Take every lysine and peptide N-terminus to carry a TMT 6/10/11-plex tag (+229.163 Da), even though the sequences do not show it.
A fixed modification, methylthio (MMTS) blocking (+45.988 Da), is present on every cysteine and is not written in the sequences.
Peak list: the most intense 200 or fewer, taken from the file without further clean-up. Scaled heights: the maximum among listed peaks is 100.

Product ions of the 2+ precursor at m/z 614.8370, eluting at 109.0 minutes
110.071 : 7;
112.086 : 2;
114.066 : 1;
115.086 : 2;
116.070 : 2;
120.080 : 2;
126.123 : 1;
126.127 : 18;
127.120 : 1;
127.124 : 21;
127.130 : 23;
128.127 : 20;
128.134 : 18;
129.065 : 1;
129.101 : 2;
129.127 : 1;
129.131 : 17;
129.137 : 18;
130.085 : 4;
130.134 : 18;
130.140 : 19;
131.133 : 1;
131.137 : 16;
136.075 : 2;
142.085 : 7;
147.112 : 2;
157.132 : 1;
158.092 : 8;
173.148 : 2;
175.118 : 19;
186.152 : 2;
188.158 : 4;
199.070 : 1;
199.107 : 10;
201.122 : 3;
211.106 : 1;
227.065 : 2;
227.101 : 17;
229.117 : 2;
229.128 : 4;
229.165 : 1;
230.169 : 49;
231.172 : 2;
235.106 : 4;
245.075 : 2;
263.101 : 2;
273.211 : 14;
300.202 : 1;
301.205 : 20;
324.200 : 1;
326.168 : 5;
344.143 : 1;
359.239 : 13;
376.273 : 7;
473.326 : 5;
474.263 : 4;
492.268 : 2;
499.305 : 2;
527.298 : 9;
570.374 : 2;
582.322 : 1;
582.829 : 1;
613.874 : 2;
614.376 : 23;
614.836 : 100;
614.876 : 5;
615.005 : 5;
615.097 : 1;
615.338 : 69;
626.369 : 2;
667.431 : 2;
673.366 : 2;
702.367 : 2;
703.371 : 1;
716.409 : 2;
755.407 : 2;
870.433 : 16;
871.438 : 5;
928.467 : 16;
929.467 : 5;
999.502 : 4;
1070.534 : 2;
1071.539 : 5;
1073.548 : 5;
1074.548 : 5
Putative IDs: {"APEVEDLAR": "confident, 99%"}
Theoretical neutral mass: 1227.6662 Da
Species: Rattus norvegicus
Order not shown by the fragments: P2-E3, L7-A8
Interpreted peaks: 112.086 -> R-NH3 immonium, 126.123 -> reporter ion, 126.127 -> reporter ion, 127.120 -> reporter ion, 127.124 -> reporter ion, 127.130 -> reporter ion, 128.127 -> reporter ion, 128.134 -> reporter ion, 129.127 -> reporter ion, 129.131 -> reporter ion, 129.137 -> reporter ion, 130.134 -> reporter ion, 130.140 -> reporter ion, 131.133 -> reporter ion, 131.137 -> reporter ion, 158.092 -> y1-NH3+, 175.118 -> y1+, 199.107 -> internal PE-CO, 201.122 -> internal EV-CO, 211.106 -> internal EV-H2O, 227.065 -> internal ED-H2O, 227.101 -> internal PE, 229.117 -> internal EV, 229.128 -> y2-NH3+, 230.169 -> cleaved tag, 231.172 -> cleaved tag 13C, 245.075 -> internal ED, 273.211 -> a1+, 301.205 -> b1+, 326.168 -> internal PEV, 344.143 -> internal VED, 359.239 -> y3+, 474.263 -> y4+, 499.305 -> a3+, 527.298 -> b3+, 614.836 -> precursor++, 626.369 -> b4+, 702.367 -> y6+, 703.371 -> y6+ 13C, 755.407 -> b5+, 870.433 -> b6+, 871.438 -> b6+ 13C, 928.467 -> y8+, 929.467 -> y8+ 13C

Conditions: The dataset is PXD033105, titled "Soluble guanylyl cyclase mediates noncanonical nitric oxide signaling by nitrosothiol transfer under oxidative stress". The study covers Mus musculus and Rattus norvegicus. Enzyme used for proteolysis: trypsin. Instrument | Q Exactive HF.